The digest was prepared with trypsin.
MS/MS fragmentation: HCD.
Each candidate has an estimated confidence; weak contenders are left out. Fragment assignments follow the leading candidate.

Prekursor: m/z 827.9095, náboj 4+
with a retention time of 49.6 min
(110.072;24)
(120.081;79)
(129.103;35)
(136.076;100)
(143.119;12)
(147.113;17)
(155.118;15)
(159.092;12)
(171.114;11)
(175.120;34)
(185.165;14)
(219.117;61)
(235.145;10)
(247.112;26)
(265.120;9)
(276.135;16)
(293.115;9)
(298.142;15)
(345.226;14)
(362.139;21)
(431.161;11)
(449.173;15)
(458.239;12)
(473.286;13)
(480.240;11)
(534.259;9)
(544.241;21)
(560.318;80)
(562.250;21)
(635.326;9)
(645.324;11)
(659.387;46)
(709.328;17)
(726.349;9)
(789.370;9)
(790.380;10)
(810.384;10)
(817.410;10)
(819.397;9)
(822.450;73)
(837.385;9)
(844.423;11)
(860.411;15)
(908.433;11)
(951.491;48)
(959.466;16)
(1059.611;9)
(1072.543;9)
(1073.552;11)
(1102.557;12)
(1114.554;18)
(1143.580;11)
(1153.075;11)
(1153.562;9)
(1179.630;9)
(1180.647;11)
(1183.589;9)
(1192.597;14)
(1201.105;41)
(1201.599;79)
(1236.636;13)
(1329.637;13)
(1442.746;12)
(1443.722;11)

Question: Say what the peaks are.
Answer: 175.120 is y1 +R | 345.226 is y3 +GL | 473.286 is y4 +Q | 560.318 is y5 +S | 659.387 is y6 +V | 822.450 is y7 +Y | 951.491 is y8 +E | 1114.554 is y9 +Y | 1201.599 is y10 +S | 1329.637 is y11 +Q | 1442.746 is y12 +L | 1073.552 is y19 2+ | 1201.105 is y22 2+ +PTG | 1236.636 is y23 2+ +A | 247.112 is b2 +M(+15.99)V | 362.139 is b3 +D | 449.173 is b4 +S | 562.250 is b5 +L | 709.328 is b6 +F | 837.385 is b7 +Q | 908.433 is b8 +A | 1183.589 is y10-H2O | 1143.580 is y21-H2O 2+ | 1192.597 is y22-NH3 2+ | 298.142 is b3-CH4SO | 431.161 is b4-H2O | 544.241 is b5-H2O | 645.324 is b6-CH4SO | 844.423 is b8-CH4SO | 219.117 is a2 | 534.259 is a5 | 143.119 is internal AV-CO | 171.114 is internal AV | 265.120 is internal YE-CO | 276.135 is internal FQ | 293.115 is internal YE | 110.072 is Imm-H | 120.081 is Imm-F | 136.076 is Imm-Y

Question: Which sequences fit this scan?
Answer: M(+15.99)VDSLFQAPTGTGTHHAVLQSYEYVSQGLR (0.99)

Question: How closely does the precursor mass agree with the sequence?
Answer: Using the theoretical m/z of 827.9056, one obtains an error of +4.7 ppm.

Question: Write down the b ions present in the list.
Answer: b2, b3, b4, b5, b6, b7 and b8.